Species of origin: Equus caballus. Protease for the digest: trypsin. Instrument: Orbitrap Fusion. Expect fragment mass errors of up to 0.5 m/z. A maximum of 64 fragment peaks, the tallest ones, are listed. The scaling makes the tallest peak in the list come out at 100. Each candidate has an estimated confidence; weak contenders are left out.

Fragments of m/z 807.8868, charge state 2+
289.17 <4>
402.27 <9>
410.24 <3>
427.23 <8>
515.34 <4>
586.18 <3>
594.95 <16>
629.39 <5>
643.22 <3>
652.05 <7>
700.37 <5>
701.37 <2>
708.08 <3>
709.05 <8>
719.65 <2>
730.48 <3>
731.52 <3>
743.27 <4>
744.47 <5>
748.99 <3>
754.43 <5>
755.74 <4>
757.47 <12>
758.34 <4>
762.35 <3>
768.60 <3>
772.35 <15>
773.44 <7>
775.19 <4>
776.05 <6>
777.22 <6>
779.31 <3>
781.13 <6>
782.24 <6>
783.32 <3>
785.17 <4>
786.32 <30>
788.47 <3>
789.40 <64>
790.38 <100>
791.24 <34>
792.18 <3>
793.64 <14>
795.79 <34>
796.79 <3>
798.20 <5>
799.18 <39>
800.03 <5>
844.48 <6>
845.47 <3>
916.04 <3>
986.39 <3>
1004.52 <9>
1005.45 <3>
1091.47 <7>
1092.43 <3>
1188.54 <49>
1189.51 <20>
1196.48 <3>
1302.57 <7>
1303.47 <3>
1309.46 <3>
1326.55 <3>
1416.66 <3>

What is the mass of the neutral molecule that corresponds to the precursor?
It is 1613.759 Da, since (m/z − 1.00728) × 2 gives that value.

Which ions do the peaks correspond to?
y2 at 289.17 | y3 at 402.27 | b4-NH3 at 410.24 | b4 at 427.23 | y4 at 515.34 | y10++ at 594.95 | y5 at 629.39 | y12++ at 709.05 | y6 at 730.48 | y13++ at 757.47 | parent-H2O++ at 799.18 | y7 at 844.48 | y7 isotope at 845.47 | b9 at 986.39 | y8 at 1004.52 | y8 isotope at 1005.45 | y9 at 1091.47 | y9 isotope at 1092.43 | y10 at 1188.54 | y10 isotope at 1189.51 | b11-NH3 at 1196.48 | y11 at 1302.57 | y11 isotope at 1303.47 | b12 at 1326.55 | y12 at 1416.66

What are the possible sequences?
TPNNPSC(+57.02)NTNLINR - 0.99

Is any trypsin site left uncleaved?
None.

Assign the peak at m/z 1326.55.
m/z 1326.55 represents b12, namely the first 12 residues (TPNNPSCNTNLI), charge 1+.

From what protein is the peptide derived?
Calcium voltage-gated channel auxiliary subunit alpha2delta 1 (CACNA2D1, A0A3Q2H0H3), residues 691 to 704.

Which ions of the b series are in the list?
b4, b9 and b12.